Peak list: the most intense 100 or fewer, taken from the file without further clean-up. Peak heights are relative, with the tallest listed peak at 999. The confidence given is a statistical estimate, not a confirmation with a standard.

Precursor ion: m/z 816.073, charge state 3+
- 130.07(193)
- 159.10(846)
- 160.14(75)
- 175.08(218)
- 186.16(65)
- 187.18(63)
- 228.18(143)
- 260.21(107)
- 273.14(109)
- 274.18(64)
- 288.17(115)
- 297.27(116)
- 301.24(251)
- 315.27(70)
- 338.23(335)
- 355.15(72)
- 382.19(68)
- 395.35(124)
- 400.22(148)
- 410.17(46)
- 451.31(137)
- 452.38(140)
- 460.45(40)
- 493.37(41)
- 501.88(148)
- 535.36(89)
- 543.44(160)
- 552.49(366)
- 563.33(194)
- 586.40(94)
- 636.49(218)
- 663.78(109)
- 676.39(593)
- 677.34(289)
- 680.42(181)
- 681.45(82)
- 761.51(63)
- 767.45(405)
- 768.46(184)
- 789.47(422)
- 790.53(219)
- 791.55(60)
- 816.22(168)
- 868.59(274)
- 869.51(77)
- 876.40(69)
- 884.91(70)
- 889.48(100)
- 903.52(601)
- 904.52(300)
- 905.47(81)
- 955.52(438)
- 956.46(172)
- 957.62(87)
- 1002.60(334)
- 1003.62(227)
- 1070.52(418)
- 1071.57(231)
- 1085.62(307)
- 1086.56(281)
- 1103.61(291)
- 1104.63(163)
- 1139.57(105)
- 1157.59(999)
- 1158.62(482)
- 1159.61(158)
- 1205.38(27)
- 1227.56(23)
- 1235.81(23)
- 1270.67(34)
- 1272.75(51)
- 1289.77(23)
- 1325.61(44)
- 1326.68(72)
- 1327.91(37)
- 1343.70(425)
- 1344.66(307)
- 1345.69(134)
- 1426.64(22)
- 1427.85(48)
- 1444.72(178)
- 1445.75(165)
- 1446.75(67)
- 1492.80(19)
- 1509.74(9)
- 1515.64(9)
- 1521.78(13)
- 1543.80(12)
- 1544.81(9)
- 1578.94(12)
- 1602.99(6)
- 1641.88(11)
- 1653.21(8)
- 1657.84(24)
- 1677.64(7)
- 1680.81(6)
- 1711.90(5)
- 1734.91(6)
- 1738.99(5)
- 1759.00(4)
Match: HYVYIINVTWSDSTSQTIYR (confidence 99%)
Bonds covered: 17 of 19
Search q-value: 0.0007
Source protein: SH3 and PX domain-containing protein 2A (SH3PXD2A, Q5TCZ1)
Residues: 23-42
Organism: Homo sapiens
Labelled peaks: 1157.59 [y10] | 159.10 [immonium W] | 903.52 [b7] | 676.39 [b5] | 1158.62 [y10 iso1] | 955.52 [y8] | 1343.70 [y11] | 789.47 [b6] | 1070.52 [y9] | 767.45 [y6] | 552.49 [y4 or b9^2] | 338.23 [y2] | 1002.60 [b8] | 1085.62 [b9-H2O] | 1344.66 [y11 iso1] | 904.52 [b7 iso1] | 1103.61 [b9] | 677.34 [b5 iso1] | 868.59 [y7] | 301.24 [b2] | 1071.57 [y9 iso1] | 1003.62 [b8 iso1] | 790.53 [b6 iso1] | 175.08 [y1] | 636.49 [b10-H2O^2] | 563.33 [b4] | 768.46 [y6 iso1] | 680.42 [y5] | 1444.72 [y12] | 956.46 [y8 iso1] | 1445.75 [y12 iso1] | 1104.63 [b9 iso1] | 400.22 [b3] | 501.88 [b8^2] | 452.38 [b7^2] | 451.31 [y3] | 395.35 [b6^2] | 273.14 [a2] | 1139.57 [y10-H2O] | 535.36 [y4-NH3] | 681.45 [y5 iso1] | 869.51 [y7 iso1] | 1326.68 [y11-NH3] | 382.19 [b3-H2O] | 761.51 [a6] | 1272.75 [b10-NH3] | 1325.61 [y11-H2O] | 1657.84 [y14] | 1289.77 [b10] | 1426.64 [y12-H2O] | 1543.80 [y13] | 1544.81 [y13 iso1]

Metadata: The sample analysed here came from Homo sapiens. Experimental condition: strain: MDA-MB-231; material: cell lysate; treatment: plated on fibrillar type I collagen; time: 90 min on collagen; extract: anti-GFP immunoprecipitation (GFP-Trap), on-bead digest. Enzymatic digestion was performed using trypsin. Instrument: Orbitrap Fusion (fragmentation by HCD). MS2 resolution: low (0.5 m/z tolerance).